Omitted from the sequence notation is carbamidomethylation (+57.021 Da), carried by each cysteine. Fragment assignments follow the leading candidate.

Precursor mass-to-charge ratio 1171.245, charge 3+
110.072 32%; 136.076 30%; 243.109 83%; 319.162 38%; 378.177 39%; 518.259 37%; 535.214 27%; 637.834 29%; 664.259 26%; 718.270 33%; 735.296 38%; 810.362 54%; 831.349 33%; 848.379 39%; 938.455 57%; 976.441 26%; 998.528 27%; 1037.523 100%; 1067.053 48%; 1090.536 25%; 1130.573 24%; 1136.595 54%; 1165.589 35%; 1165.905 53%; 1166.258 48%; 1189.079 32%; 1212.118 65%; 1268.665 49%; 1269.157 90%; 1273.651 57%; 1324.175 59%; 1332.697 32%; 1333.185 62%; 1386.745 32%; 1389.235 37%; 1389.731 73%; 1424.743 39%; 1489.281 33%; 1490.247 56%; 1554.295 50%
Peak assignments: 110.07 imm(H), 136.08 imm(Y), 243.11 b3, 319.16 y3, 518.26 y5, 535.21 b5, 664.26 b6, 718.27 b7-NH3, 735.30 b7, 810.36 y7, 831.35 b8-NH3, 848.38 b8, 938.46 y8, 976.44 b9, 1037.52 y9, 1130.57 y19²⁺, 1136.60 y10, 1165.59 precursor-NH3³⁺, 1212.12 y20²⁺, 1268.67 y21²⁺, 1269.16 y21²⁺ iso1, 1273.65 y11, 1324.18 y22-NH3²⁺, 1332.70 y22²⁺, 1386.75 y12, 1389.24 y23²⁺, 1389.73 y23²⁺ iso1, 1424.74 y24²⁺, 1489.28 y25²⁺
Best match: AGNYEEALQLYQHAVQYFLHVVKYEAQGDK
Estimated probability: 99%
Molecular formula: C161H235N41O48
Intensity explained: 74%
Bond coverage: 16 of 29
Protein match: Vacuolar protein sorting-associated protein 4B (VPS4B, O75351)
Residues: 24-53
Organism: Homo sapiens
Residues the ladder does not order: A1-N3, Y4-E5, Q12-F18, Y24-E25, A26-Q27, G28-K30

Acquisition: Source organism: Homo sapiens. The proteins were cleaved with trypsin. For these spectra the fragmentation method was HCD.